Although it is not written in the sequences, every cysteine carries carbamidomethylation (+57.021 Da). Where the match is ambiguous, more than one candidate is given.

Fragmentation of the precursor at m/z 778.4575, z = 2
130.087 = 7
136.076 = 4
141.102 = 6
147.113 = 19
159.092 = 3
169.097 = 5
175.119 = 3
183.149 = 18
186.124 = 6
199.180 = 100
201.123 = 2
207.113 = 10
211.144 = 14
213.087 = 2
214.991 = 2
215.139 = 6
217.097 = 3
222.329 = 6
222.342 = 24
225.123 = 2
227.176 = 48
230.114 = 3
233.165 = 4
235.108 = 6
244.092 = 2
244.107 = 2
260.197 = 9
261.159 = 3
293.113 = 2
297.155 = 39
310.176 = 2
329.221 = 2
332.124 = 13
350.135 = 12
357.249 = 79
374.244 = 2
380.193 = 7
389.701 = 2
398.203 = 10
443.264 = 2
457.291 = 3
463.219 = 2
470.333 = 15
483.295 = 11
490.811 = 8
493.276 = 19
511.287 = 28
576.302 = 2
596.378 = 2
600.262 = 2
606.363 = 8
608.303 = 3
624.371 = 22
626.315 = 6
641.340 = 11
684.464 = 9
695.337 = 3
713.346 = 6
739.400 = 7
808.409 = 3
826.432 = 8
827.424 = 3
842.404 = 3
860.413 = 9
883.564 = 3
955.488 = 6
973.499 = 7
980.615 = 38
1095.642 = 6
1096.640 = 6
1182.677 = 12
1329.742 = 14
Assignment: LIFSDPAQTLIPLK - 99%
Calculated monoisotopic mass: 1554.9021 Da
Precursor error: -1.1 ppm
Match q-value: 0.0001
Matched peaks: 147.113 y1, 260.197 y2, 357.249 y3, 470.333 y4, 684.464 y6, 883.564 y8, 980.615 y9, 490.811 y9++, 1095.642 y10, 1182.677 y11, 1329.742 y12, 227.176 b2, 374.244 b3, 576.302 b5, 973.499 b9, 130.087 y1-NH3, 443.264 b4-H2O, 955.488 b9-H2O, 199.180 a2, 141.102 int. PA-CO, 169.097 int. PA, 183.149 int. IP-CO, 207.113 int. FS-CO, 211.144 int. IP, 213.087 int. DP, 215.139 int. TL, 217.097 int. FS-H2O, 230.114 int. QT, 233.165 int. IF-CO, 235.108 int. FS, 261.159 int. IF, 297.155 int. PAQ, 332.124 int. FSD-H2O, 350.135 int. FSD, 398.203 int. PAQT, 463.219 int. IFSD, 511.287 int. PAQTL, 624.371 int. PAQTLI, 1096.640 y10 M+1

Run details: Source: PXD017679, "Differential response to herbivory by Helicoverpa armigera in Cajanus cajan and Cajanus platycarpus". The sample material stems from Cajanus cajan. Sample conditions: material: leaf. Digestion of the proteins employed trypsin. Run on Q Exactive HF.